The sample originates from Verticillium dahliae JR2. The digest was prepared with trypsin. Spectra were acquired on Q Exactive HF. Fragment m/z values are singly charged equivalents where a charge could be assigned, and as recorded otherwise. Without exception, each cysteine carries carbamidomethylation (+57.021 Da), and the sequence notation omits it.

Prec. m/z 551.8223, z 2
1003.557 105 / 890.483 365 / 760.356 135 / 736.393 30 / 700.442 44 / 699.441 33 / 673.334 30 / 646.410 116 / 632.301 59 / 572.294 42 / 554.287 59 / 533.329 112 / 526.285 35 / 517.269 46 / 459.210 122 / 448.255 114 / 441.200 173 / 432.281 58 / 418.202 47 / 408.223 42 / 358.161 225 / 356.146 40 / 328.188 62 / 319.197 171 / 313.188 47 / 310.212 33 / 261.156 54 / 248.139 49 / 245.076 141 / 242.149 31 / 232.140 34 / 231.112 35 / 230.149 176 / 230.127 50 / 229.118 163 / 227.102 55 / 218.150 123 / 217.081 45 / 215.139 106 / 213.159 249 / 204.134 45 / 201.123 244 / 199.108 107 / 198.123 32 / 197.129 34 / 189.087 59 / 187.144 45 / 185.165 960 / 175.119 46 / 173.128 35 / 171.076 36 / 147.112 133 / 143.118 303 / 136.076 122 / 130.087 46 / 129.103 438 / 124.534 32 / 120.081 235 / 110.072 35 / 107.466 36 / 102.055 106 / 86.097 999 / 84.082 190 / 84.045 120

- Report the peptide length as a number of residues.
  The peptide is 10 residues long.

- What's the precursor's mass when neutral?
  1101.630 Da = 2 × (m/z − 1.00728).

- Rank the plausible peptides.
  VLDELTLTKA, near certain

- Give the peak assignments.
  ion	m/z
imm. L/I	86.097
a2	185.165
y8	890.483
b2	213.159
y2-NH3	201.123
int(LDE)	358.161
imm. K-NH3	84.082
int(TK)	230.149
y3	319.197
int(LD)	229.118
int(DE)	245.076
y2	218.150
int(DELT)	459.210
imm. E-H2O	84.045
y6	646.410
y5	533.329
imm. E	102.055
int(LT)	215.139
y9	1003.557
b3	328.188
y4	432.281
int(LT-CO)	187.144
int(DE-CO)	217.081
int(LT-H2O)	197.129

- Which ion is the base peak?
  The annotation at m/z 86.097 is imm. L/I, which stands for the immonium ion of leucine or isoleucine.

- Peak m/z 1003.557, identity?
  What appears at m/z 1003.557 is y9, namely the last 9 residues (LDELTLTKA), charge 1+.

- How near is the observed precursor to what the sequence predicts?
  The m/z should be 551.8213 in theory, so the error is +1.7 ppm.

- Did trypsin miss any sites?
  1 in total, after K9.